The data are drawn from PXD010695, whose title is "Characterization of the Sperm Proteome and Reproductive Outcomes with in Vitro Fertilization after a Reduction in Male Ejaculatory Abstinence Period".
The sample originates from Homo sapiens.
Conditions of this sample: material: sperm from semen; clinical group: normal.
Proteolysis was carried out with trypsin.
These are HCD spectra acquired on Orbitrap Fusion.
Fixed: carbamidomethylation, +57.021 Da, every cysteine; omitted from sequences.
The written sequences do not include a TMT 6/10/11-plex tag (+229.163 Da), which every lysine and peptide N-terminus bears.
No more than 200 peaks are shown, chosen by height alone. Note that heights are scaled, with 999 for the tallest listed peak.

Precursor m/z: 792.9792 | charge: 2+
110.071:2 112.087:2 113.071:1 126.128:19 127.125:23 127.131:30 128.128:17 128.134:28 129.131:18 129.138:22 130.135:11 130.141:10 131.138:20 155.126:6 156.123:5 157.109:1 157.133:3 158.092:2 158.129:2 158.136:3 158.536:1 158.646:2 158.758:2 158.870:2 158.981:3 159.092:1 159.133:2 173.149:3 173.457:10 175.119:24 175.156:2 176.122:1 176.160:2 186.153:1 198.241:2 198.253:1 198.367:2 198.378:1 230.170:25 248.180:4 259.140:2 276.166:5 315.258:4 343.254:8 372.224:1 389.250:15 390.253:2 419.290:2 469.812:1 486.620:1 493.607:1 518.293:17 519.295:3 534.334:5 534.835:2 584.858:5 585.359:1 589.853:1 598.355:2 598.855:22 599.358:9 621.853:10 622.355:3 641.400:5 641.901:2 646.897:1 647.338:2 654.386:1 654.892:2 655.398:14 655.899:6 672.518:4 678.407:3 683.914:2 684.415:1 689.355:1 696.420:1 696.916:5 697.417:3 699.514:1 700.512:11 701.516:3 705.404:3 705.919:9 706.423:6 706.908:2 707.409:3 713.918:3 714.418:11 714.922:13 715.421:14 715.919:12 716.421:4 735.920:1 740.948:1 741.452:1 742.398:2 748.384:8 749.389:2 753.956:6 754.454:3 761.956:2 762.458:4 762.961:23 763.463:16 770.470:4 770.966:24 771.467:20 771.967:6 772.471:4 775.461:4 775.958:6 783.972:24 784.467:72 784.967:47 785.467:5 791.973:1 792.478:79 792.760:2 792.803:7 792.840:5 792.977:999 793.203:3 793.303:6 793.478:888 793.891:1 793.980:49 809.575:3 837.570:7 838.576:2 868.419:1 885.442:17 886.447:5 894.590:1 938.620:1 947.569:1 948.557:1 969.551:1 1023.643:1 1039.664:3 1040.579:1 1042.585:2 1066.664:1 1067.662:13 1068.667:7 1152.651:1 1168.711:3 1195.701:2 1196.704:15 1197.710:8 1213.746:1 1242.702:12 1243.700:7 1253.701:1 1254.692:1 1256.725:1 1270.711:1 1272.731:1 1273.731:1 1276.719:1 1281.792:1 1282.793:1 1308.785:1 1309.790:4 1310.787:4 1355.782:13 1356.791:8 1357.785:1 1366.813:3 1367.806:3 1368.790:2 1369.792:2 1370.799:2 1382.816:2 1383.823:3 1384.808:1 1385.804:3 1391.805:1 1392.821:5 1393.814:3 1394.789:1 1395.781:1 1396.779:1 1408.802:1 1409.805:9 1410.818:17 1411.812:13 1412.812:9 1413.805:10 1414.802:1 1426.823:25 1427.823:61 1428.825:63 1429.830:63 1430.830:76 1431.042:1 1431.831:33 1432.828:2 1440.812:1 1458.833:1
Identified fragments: H immonium at 110.071, R-17 immonium at 112.087, reporter at 126.128, reporter at 127.125, reporter at 127.131, reporter at 128.128, reporter at 128.134, reporter at 129.131, reporter at 129.138, reporter at 130.135, reporter at 130.141, reporter at 131.138, y1-18 at 157.109, y1-17 at 158.092, y1 at 175.119, y1 isotope at 176.122, cleaved tag at 230.170, y2-17 at 259.140, y2 at 276.166, a1 at 315.258, b1 at 343.254, y3-17 at 372.224, y3 at 389.250, y3 isotope at 390.253, b4(2+) at 469.812, y4 at 518.293, y4 isotope at 519.295, b5(2+) at 534.334, b5(2+) isotope at 534.835, b6-18(2+) at 589.853, b6(2+) at 598.855, b6(2+) isotope at 599.358, y8(2+) at 621.853, y8(2+) isotope at 622.355, y5 at 647.338, b7(2+) at 655.398, b7(2+) isotope at 655.899, a2 at 672.518, b8-18(2+) at 696.916, b8-18(2+) isotope at 697.417, b2 at 700.512, b2 isotope at 701.516, b8(2+) at 705.919, b8(2+) isotope at 706.423, y6 at 748.384, y6 isotope at 749.389, precursor-18(2+) at 783.972, precursor-17(2+) at 784.467, precursor-17(2+) isotope at 784.967, precursor-17(2+) 2nd isotope at 785.467, precursor(2+) at 792.977, precursor(2+) isotope at 793.478, precursor(2+) 2nd isotope at 793.980, a3 at 809.575, b3 at 837.570, b3 isotope at 838.576, y7-17 at 868.419, y7 at 885.442, y7 isotope at 886.447, b4 at 938.620, a5 at 1039.664, b5 at 1067.662, b5 isotope at 1068.667, a6 at 1168.711, b6 at 1196.704, b6 isotope at 1197.710, y8 at 1242.702, y8 isotope at 1243.700, a7 at 1281.792, a7 isotope at 1282.793, b7 at 1309.790, b7 isotope at 1310.787, b8-18 at 1392.821, b8-18 isotope at 1393.814
Candidate: LKHTEEITR
Conf.: 0.99
Precursor mass error: +2.4 ppm
Cleavages seen: 8 of 8
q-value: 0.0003
Measured neutral mass: 1583.944 Da
Order not shown by the fragments: none